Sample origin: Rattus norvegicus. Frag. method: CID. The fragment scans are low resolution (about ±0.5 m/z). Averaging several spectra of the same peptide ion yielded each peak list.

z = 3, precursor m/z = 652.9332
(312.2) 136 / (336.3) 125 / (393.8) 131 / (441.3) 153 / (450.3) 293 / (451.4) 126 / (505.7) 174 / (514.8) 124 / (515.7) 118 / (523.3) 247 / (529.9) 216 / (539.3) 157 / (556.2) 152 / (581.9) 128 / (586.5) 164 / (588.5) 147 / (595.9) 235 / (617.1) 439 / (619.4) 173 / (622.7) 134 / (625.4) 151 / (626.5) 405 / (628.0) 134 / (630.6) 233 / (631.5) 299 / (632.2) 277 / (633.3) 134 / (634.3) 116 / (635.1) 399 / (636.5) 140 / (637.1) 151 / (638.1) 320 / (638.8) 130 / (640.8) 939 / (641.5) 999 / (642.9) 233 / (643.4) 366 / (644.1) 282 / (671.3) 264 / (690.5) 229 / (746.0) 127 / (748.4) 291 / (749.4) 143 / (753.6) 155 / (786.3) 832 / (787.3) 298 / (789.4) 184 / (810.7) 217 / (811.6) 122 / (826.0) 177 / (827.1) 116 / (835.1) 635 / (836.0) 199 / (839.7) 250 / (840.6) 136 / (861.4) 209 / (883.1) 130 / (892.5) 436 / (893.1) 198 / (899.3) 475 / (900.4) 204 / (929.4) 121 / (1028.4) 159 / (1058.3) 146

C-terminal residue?
Arginine, i.e. R.

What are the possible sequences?
C(cam)KC(cam)EFGFELDDDEHR
Reliability: secure, 99%

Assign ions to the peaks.
- y2, 312.2
- y5++, 336.3
- y3, 441.3
- y7++, 450.3
- y8++, 514.8
- b8++, 529.9
- y4, 556.2
- b9++, 586.5
- y9++, 588.5
- y10++, 617.1
- b10++, 644.1
- y5, 671.3
- y11++, 690.5
- y6, 786.3
- y6 iso1, 787.3
- y13++, 835.1
- y7 or y14++, 899.3
- b7, 929.4
- y8, 1028.4
- b8, 1058.3

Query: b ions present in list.
b7, b8, b9 and b10.

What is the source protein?
Low-density lipoprotein receptor-related protein 2 (Lrp2, P98158), residues 688 to 702.